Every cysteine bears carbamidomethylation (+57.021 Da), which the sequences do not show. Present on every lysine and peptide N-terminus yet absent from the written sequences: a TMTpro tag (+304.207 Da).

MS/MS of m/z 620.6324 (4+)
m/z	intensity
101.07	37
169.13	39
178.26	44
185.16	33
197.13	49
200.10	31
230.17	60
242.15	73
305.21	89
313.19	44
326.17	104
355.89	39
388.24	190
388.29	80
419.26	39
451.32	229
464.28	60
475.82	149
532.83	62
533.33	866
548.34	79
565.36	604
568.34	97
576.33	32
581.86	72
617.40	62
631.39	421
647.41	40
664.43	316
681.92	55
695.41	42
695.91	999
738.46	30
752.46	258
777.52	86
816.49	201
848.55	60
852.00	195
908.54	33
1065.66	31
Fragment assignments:
| m/z | ion |
|---|---|
| 101.07 | imm(Q) |
| 169.13 | int PV-28 |
| 197.13 | int PV |
| 200.10 | int QA |
| 242.15 | int IQ |
| 305.21 | cleaved tag |
| 313.19 | int IQA |
| 326.17 | int PVE |
| 419.26 | b(1) |
| 451.32 | y(1) |
| 475.82 | b(3)(2+) |
| 533.33 | b(4)(2+) |
| 548.34 | y(2)-17 |
| 565.36 | y(2) |
| 581.86 | b(5)(2+) |
| 631.39 | b(6)(2+) |
| 647.41 | y(3)-17 |
| 664.43 | y(3) |
| 695.91 | b(7)(2+) |
| 752.46 | b(8)(2+) |
| 777.52 | y(4) |
| 816.49 | b(9)(2+) |
| 848.55 | y(5) |
| 852.00 | b(10)(2+) |
| 908.54 | b(11)(2+) |
| 1065.66 | b(4) |
Best match: NVKDPVEIQALVNK - 0.99
Monoisotopic mass: 2478.4991 Da | Precursor error: +0.5 ppm | Neutral mass: 2478.500 Da | Residues whose order the peaks leave open: V2-K3

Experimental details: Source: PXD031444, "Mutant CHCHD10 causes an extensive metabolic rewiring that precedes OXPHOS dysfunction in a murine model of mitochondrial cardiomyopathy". The sample analysed here came from Mus musculus. Sample details: material: heart. Protein cleavage by trypsin. Acquisition: HCD on Orbitrap Fusion Lumos.